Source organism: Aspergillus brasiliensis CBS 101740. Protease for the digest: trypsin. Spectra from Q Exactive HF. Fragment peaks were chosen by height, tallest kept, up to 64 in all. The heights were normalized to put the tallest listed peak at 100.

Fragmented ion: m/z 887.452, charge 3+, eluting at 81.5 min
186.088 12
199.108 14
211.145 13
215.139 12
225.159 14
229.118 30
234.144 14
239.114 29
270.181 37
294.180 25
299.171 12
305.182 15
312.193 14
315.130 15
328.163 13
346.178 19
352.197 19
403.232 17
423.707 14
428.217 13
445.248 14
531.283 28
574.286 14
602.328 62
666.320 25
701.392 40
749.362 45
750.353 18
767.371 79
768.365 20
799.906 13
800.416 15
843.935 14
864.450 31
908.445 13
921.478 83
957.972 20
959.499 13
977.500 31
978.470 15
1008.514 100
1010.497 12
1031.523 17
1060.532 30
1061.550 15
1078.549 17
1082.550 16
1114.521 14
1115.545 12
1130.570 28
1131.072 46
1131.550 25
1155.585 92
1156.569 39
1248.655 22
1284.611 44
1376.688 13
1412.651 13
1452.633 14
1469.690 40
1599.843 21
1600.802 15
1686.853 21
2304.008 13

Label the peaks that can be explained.
186.088 [internal-GQ], 199.108 [internal-TP], 211.145 [internal-PL], 215.139 [internal-LT], 229.118 [internal-LD], 239.114 [b2], 294.180 [internal-TPL-H2O], 299.171 [internal-LGQ], 312.193 [internal-TPL], 315.130 [internal-QDA], 352.197 [b3], 403.232 [y3], 423.707 [b8-H2O(2+)], 531.283 [y4], 602.328 [y5], 666.320 [b6], 701.392 [y6], 749.362 [b7-H2O], 750.353 [b7-NH3], 767.371 [b7], 864.450 [y7], 921.478 [y8], 959.499 [b9-H2O], 977.500 [b9], 1008.514 [y9], 1060.532 [b10-H2O], 1078.549 [b10], 1082.550 [y20-NH3(2+)], 1155.585 [y10], 1248.655 [b12], 1284.611 [y11], 1469.690 [y13]

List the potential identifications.
THLQDATPLTLGQEFSGYVAQLDR, very strong

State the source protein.
fumarate hydratase (ASPBRDRAFT_129876, A0A1L9UEA4), residues 268 to 291.